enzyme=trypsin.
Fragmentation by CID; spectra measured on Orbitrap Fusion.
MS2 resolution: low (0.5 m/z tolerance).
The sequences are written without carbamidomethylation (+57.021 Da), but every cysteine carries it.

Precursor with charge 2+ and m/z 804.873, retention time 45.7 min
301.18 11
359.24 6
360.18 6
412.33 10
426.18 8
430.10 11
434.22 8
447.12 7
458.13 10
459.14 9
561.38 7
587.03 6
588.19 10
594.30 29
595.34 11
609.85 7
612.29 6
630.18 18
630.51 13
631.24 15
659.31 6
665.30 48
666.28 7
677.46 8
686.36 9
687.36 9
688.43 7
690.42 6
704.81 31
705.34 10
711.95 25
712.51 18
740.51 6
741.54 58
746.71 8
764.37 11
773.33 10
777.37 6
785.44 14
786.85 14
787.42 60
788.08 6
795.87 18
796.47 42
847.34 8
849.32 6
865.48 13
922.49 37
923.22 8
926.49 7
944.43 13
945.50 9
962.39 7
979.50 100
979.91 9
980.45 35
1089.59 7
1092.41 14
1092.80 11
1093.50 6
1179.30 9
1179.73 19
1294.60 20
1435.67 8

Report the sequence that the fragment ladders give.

Precursor m/z 804.873, charge 2+, neutral mass 1607.731 Da.

y series from the C-terminal end, starting value H2O + H+ (19.018):
y ion 434.22: +415.20 = a gap that this step does not resolve
y ion 594.30: +160.08 = C(+57.02)
y ion 665.30: +71.00 = A
y ion 764.37: +99.07 = V
y ion 865.48: +101.11 = T
y ion 922.49: +57.01 = G
y ion 979.50: +57.01 = G
y ion 1092.41: +112.91 = L/I
y ion 1179.73: +87.32 = S
y ion 1294.60: +114.87 = D
How far from the last y ion to MH+? 314.14 = a gap, perhaps K/Q + W

b ladder as read from the N-terminus, with a proton (1.007) as the base:
b ion 430.10: +429.09 = a gap that this step does not resolve
b ion 630.51: +200.41 = a gap, perhaps A + E, or L/I + S, or T + V
b ion 687.36: +56.85 = G
b ion 944.43: +257.07 = a gap, perhaps A + W, or C(+57.02) + P, or E + K/Q, or R + T

Partial sequence: {314.14}DSLGGTVAC{415.20}. I and L are not distinguished.

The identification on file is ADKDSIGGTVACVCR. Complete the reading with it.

314.14: ADK, 314.159 by calculation
415.20: VC(+57.02)R, 415.200 by calculation
The peptide's calculated mass is 1607.740 Da.

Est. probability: 0.99
Identified fragments: 412.33 -> b4-H2O, 430.10 -> b4, 434.22 -> y3, 594.30 -> y4, 595.34 -> y4 M+1, 612.29 -> b6-H2O, 630.51 -> b6, 659.31 -> a7, 665.30 -> y5, 666.28 -> y5 M+1, 687.36 -> b7, 711.95 -> y13^2+, 764.37 -> y6, 795.87 -> p-H2O^2+, 847.34 -> y7-H2O, 865.48 -> y7, 922.49 -> y8, 926.49 -> b10-H2O, 944.43 -> b10, 945.50 -> b10 M+1, 962.39 -> y9-NH3, 979.50 -> y9, 1092.41 -> y10, 1179.73 -> y11, 1294.60 -> y12